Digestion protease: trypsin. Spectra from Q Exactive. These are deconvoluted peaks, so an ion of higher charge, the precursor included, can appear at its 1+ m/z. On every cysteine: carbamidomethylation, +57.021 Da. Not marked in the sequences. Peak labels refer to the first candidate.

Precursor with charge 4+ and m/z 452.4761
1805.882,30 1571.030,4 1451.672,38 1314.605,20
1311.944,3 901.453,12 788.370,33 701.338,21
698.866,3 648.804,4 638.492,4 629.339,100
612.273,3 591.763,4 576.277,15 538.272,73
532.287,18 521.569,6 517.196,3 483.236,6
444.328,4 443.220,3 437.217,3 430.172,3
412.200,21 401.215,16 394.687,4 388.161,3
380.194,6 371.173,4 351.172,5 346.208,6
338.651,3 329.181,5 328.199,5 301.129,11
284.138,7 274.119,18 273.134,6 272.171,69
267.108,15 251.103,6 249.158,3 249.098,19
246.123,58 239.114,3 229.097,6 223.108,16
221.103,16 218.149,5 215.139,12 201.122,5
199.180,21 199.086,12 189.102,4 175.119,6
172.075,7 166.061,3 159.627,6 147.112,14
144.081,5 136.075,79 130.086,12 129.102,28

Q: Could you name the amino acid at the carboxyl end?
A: R, that is, arginine.

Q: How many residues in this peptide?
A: It contains 14 residues.

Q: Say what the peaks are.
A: y1 +R = 175.119, y2 +P = 272.171, y3 +E = 401.215, y4 +H = 538.272, y5 +Y = 701.338, y5++ = 351.172, y6 +S = 788.370, y6++ = 394.687, y7 +L = 901.453, y9++ +SY = 576.277, y10 +Y = 1314.605, y11 +H = 1451.672, y10-H2O++ = 648.804, a2 = 199.180, int(LS) = 201.122, int(YS-CO) = 223.108, int(EH-CO) = 239.114, int(EH-H2O) = 249.098, int(YS) = 251.103, int(EH) = 267.108, int(HY-CO) = 273.134, int(HY) = 301.129, int(LEH) = 380.194, int(HYS) = 388.161, int(EHY) = 430.172, Imm-Y = 136.075

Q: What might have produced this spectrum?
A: LLEHYSYLSYHEPR
Estimated probability: 99%

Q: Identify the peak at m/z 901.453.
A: Ion y7 is the peak at m/z 901.453: the last 7 residues (LSYHEPR), charge 1+.

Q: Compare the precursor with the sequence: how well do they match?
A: The expected m/z is 452.4757, making the error +0.9 ppm.

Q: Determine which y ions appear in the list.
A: y1, y2, y3, y4, y5, y6, y7, y9, y10 and y11.

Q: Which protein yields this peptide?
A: Reelin (RELN, P78509), residues 809 to 822.